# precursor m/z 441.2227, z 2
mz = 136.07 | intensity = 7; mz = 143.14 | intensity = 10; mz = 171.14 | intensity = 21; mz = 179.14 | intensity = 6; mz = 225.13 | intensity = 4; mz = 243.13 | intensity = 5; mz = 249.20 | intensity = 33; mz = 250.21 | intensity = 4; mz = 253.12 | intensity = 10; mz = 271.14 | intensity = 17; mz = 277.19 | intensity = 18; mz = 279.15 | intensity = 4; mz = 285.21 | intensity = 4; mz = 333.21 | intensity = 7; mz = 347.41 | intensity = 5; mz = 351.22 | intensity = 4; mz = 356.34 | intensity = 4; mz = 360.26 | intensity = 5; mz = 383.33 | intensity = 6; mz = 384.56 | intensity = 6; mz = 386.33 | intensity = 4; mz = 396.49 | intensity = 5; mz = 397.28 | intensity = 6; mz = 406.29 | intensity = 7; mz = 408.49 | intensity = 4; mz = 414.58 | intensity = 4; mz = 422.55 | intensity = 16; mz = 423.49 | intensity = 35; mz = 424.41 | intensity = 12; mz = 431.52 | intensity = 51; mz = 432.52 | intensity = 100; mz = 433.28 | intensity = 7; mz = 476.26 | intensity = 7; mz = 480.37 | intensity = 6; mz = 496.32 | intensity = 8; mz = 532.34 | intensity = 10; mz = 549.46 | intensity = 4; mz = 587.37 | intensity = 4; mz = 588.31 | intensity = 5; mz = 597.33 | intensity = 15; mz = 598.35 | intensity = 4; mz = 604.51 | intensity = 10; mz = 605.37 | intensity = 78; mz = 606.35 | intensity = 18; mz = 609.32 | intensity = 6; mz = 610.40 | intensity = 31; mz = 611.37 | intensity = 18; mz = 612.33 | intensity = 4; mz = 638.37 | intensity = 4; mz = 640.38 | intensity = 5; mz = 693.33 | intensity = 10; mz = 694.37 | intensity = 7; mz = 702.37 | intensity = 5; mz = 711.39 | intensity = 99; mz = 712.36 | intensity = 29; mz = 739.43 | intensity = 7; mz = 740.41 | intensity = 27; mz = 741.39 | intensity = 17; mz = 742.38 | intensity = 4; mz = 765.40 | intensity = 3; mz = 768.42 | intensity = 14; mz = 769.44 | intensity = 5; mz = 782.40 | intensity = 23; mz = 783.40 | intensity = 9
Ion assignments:
333.21 y3+ +GEK
496.32 y4+ +Y
597.33 y5+ +T
711.39 y6+ +N
782.40 y7+ +A
171.14 b2+ +VA
285.21 b3+ +N
386.33 b4+ +T
606.35 b6+ +YG
693.33 y6-H2O+
765.40 y7-NH3+
532.34 b5-NH3+
588.31 b6-H2O+
143.14 a2+
432.52 precursor-H2O++
136.07 imm. Y
598.35 y5+ 13C
712.36 y6+ 13C
783.40 y7+ 13C
Ranking: {"VANTYGEK": "99%"}
Molecular formula: C38H60N10O14; Precursor error: +2.0 ppm; Bonds covered: 6 of 7; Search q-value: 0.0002; Precursor neutral mass: 880.431 Da; Stretches of unproven order: E7-K8

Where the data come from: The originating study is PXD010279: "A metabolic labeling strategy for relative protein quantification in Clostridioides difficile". The sample was obtained from Clostridioides difficile 630. Sample details: strain: 630Δerm; material: cells; extract: cytosolic protein fraction; medium: brain heart infusion (BHI) complex medium; time: late exponential phase; internal standard: 15N-labelled cells grown on 15N-CDCM. Digestion enzyme: trypsin. Data were collected with CID fragmentation on LTQ Orbitrap Velos. Fragments were measured at unit resolution, so match them within 0.5 m/z.